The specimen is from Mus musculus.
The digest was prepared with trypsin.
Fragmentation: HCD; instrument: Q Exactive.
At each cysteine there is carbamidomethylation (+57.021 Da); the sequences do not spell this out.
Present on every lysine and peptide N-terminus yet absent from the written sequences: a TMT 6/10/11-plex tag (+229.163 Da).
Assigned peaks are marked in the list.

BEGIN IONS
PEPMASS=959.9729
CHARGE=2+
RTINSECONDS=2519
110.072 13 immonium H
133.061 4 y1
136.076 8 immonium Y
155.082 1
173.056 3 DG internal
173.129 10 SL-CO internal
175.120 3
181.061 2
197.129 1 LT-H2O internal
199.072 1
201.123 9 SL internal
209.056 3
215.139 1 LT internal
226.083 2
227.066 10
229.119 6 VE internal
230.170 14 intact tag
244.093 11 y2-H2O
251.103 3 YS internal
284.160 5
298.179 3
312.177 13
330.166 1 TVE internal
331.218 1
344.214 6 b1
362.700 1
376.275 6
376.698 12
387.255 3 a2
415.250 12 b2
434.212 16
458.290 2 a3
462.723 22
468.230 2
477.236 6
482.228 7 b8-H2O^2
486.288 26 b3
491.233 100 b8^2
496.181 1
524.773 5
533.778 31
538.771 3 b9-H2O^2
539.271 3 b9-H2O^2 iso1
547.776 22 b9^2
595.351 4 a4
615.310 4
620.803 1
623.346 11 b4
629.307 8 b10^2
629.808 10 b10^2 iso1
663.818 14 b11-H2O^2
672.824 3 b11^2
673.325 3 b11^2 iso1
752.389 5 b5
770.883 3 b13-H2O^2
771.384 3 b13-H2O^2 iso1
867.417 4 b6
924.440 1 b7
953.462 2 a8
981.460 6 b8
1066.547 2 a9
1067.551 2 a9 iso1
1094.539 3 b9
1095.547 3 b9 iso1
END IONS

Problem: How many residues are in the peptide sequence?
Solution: Residue count: 16.

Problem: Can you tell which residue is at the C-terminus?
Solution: Asparagine, i.e. N.

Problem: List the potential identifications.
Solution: NAAHEDGGIYSLTVEN, 0.99